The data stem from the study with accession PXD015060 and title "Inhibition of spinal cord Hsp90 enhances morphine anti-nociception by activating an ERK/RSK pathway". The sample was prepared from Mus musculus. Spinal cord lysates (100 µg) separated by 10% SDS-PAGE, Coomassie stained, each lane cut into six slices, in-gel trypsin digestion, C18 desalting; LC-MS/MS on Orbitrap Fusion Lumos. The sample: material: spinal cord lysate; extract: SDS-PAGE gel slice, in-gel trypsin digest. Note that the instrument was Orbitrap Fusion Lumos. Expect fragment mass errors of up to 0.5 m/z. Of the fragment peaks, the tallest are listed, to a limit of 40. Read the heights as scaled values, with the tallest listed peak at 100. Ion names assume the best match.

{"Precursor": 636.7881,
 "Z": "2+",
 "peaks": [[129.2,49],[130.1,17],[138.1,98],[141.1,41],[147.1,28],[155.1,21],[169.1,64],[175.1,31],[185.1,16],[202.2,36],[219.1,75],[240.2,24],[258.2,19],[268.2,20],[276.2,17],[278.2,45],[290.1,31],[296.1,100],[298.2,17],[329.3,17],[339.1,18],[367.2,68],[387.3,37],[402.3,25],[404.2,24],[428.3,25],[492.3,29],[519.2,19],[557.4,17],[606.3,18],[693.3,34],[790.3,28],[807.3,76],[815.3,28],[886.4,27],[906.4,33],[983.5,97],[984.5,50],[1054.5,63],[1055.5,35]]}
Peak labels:
147.1,y1
276.2,y2
404.2,y3
519.2,y4
606.3,y5
693.3,y6
807.3,y7
906.4,y8
296.1,b3
367.2,b4
129.2,y1-H2O
258.2,y2-H2O
790.3,y7-NH3
278.2,b3-H2O
268.2,a3
339.1,a4
Plausible peptides:
#1 (pyro)-QSPAVNSSDQEK, 99%
Modifications: cyclisation to pyroglutamate on the N-terminus
Elemental formula: C51H81N15O23
Calculated monoisotopic mass: 1271.5630 Da
Error: -1.0 ppm
Explained intensity: 39%
Bonds covered: 9 of 11
Protein: RAB11-binding protein RELCH (Relch, Q148V7)
Taxon: Mus musculus
Observed mass: 1271.562 Da